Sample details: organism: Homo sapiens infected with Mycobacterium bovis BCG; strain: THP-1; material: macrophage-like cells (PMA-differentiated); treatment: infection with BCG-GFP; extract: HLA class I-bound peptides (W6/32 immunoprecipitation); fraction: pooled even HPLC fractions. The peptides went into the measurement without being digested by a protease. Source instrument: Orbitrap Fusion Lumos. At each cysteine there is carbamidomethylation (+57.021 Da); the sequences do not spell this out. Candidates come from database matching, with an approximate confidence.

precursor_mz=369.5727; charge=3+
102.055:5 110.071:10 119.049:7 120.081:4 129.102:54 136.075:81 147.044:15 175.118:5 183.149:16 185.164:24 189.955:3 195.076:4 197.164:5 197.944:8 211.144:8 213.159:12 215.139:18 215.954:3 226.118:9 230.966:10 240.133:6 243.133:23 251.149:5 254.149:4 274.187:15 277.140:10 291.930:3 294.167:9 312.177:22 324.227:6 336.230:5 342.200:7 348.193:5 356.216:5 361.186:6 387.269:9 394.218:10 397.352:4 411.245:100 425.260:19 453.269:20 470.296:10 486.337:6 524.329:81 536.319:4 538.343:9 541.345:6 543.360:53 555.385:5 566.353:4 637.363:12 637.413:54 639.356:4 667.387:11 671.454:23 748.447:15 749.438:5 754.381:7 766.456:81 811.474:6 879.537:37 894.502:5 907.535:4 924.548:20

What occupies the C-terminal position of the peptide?
V = valine.

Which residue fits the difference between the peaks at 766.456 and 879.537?
Spacing 113.081 -> leucine or isoleucine (L/I), residue mass 113.084.

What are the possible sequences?
KVLEILHRV (confidence 99%)

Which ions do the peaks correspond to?
102.055 E immonium
110.071 H immonium
185.164 internal-VL-CO
211.144 b2-NH3+
213.159 internal-VL
215.139 internal-LE-CO
243.133 internal-LE
251.149 internal-LH
274.187 y2+
294.167 internal-HR
324.227 b3-NH3+
342.200 internal-VLE
356.216 internal-LEI
394.218 y3-NH3+
411.245 y3+
453.269 b4-NH3+
470.296 b4+
524.329 y4+
566.353 b5-NH3+
637.413 y5+
748.447 y6-H2O+
766.456 y6+
879.537 y7+

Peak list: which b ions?
b4.

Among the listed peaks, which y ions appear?
y2, y3, y4, y5, y6 and y7.